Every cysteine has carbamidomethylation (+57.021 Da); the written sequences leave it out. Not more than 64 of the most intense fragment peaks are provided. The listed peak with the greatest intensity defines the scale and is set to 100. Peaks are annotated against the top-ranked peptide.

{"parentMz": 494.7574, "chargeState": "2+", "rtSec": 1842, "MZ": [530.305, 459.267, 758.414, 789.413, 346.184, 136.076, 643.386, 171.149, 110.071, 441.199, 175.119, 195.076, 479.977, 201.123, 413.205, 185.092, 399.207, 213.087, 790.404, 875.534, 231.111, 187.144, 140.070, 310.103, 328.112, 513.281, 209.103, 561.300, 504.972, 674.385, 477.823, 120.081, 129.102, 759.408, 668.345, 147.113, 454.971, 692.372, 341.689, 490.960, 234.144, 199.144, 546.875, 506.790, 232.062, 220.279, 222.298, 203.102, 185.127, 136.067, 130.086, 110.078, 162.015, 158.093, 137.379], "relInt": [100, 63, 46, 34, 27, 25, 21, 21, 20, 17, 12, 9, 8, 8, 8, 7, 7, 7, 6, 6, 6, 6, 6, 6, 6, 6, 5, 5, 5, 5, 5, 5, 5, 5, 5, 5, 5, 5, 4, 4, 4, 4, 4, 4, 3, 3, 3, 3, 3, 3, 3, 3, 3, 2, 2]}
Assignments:
530.305: y5
459.267: y4
758.414: y7
346.184: y3
643.386: y6
441.199: b4-H2O
175.119: y1
213.087: b2-H2O
328.112: b3-H2O
513.281: y5-NH3
203.102: a2
185.127: LA internal
158.093: y1-NH3
Candidate: ETDLALNGR
Confidence: 99%
Other candidates: none found
Modified residues: none
Calculated mass: 987.4985 Da
Precursor mass error: +1.7 ppm
Matched intensity: 52%
Bond coverage: 6 of 8
Source protein: Zona pellucida-like domain-containing protein 1 (ZPLD1, Q8TCW7)
Protein's organism: Homo sapiens

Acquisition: The analysed material came from Homo sapiens. Peptide fragmentation: HCD.